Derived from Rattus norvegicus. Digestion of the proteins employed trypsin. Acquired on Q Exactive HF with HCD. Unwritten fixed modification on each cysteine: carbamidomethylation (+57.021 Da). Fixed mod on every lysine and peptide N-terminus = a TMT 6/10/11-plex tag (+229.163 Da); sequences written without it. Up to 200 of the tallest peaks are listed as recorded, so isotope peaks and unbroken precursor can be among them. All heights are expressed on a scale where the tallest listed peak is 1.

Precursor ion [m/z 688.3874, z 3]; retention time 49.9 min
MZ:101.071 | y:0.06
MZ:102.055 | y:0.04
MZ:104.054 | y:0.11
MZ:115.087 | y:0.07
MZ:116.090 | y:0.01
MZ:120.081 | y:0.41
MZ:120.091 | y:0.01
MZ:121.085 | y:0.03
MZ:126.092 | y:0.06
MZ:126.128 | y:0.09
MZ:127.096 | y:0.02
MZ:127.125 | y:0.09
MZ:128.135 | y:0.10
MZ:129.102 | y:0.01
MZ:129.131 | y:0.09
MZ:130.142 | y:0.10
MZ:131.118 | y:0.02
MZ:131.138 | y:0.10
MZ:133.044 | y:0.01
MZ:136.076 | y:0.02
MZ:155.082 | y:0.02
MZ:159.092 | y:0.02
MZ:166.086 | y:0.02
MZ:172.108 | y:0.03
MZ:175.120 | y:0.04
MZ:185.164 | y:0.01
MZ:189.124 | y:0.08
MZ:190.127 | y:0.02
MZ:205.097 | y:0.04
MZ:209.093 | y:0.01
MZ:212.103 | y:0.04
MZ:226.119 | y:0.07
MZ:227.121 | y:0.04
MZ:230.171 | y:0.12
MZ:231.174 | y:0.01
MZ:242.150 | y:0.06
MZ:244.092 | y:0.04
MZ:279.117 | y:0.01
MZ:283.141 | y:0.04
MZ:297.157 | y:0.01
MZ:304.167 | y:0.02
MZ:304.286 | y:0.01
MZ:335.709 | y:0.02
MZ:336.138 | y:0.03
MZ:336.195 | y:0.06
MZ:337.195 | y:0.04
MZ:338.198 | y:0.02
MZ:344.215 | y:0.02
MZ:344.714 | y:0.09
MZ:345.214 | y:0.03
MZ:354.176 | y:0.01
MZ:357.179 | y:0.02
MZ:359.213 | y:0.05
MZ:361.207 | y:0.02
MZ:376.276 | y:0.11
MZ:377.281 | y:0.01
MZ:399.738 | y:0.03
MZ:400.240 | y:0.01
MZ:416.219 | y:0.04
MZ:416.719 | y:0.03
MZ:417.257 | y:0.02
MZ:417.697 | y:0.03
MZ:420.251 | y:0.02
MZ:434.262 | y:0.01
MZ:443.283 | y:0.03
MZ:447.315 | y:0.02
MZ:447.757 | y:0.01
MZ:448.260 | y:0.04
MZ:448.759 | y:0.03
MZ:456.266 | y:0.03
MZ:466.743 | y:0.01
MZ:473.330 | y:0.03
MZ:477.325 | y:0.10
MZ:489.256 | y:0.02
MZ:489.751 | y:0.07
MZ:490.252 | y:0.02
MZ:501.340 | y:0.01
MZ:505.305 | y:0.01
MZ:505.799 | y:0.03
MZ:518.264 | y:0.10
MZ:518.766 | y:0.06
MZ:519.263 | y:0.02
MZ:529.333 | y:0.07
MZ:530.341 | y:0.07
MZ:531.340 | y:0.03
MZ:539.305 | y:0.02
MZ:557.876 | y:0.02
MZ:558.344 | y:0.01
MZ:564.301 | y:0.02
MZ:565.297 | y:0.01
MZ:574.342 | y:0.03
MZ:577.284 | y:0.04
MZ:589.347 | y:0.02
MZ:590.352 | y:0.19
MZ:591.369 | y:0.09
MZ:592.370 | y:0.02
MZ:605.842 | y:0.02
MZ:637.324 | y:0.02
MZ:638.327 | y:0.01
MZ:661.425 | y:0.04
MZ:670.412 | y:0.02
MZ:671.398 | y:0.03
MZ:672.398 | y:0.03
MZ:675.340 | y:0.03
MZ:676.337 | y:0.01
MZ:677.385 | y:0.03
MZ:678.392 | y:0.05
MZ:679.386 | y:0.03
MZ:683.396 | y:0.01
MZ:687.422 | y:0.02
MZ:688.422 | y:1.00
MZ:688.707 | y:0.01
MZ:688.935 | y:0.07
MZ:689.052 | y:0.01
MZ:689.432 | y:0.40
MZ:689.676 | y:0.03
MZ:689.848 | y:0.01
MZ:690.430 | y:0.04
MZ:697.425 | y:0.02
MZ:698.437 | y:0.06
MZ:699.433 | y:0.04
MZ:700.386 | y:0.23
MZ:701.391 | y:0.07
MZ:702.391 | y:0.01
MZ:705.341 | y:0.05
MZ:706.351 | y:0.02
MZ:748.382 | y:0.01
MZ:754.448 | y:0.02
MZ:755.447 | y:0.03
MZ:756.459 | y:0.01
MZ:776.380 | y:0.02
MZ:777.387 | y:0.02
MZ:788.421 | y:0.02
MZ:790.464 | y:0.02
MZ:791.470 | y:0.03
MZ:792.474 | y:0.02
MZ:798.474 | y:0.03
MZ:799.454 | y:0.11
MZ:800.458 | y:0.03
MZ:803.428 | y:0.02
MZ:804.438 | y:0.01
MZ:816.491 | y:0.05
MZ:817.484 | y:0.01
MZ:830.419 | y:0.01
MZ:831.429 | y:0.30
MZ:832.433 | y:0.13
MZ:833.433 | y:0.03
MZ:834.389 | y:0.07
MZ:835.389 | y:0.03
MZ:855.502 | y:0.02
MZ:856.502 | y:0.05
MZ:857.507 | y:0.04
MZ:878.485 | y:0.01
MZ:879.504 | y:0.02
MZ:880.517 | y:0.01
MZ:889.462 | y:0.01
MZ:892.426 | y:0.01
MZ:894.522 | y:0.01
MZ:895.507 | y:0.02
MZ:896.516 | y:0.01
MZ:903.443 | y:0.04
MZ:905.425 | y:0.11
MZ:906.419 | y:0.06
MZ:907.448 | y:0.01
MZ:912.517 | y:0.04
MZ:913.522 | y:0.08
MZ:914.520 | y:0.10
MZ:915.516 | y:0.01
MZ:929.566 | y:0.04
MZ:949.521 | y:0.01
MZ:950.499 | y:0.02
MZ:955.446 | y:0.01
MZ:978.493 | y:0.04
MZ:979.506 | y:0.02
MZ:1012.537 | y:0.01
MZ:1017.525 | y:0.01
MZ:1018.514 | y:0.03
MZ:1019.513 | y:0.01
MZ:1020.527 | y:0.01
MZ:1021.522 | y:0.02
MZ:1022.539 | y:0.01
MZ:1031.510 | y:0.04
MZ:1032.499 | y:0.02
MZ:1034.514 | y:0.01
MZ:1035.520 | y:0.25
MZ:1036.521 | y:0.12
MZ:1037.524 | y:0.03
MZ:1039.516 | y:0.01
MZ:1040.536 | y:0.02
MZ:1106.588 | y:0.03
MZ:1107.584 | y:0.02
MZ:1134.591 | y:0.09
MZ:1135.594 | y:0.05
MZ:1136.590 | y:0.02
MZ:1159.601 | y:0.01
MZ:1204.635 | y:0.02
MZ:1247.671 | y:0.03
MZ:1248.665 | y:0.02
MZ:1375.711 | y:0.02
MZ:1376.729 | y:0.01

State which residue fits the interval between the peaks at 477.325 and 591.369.
The gap amounts to 114.044; the matching residue is asparagine (N) at residue mass 114.043.

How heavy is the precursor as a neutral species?
2062.140 Da [(m/z − 1.00728) × 3].

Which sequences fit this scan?
EPPFMFGVLQPNTK (0.99)

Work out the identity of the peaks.
immonium Q (101.071), immonium E (102.055), immonium M (104.054), immonium F (120.081), immonium F iso1 (121.085), reporter ion (126.128), reporter ion (127.125), reporter ion (128.135), reporter ion (129.131), reporter ion (130.142), reporter ion (131.138), int(FG) (205.097), int(PN) (212.103), int(QP) (226.119), cleaved tag (230.171), cleaved tag iso1 (231.174), int(LQ) (242.150), int(FM) (279.117), int(FGV) (304.167), y4-H2O++ (335.709), int(MFG) (336.138), y4-NH3++ (336.195), y4++ (344.714), y4++ iso1 (345.214), b1 (359.213), y1 (376.276), y1 iso1 (377.281), y5-H2O++ (399.738), y5-H2O++ iso1 (400.240), b2 (456.266), y2 (477.325), y3-NH3 (574.342), y3 (591.369), y3 iso1 (592.370), y4-H2O (670.412), y4-NH3 (671.398), a4 (672.398), b4 (700.386), b4 iso1 (701.391), b4 iso2 (702.391), y5-H2O (798.474), y5-NH3 (799.454), y5-NH3 iso1 (800.458), a5 (803.428), a5 iso1 (804.438), y5 (816.491), b5 (831.429), b5 iso1 (832.433), b5 iso2 (833.433), y6 (929.566), a6 (950.499), b6 (978.493), b7 (1035.520), b7 iso1 (1036.521), b7 iso2 (1037.524), a8 (1106.588), a8 iso1 (1107.584), b8 (1134.591), b8 iso1 (1135.594), b8 iso2 (1136.590), b9 (1247.671), b9 iso1 (1248.665)

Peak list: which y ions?
y1, y2, y3, y4, y5 and y6.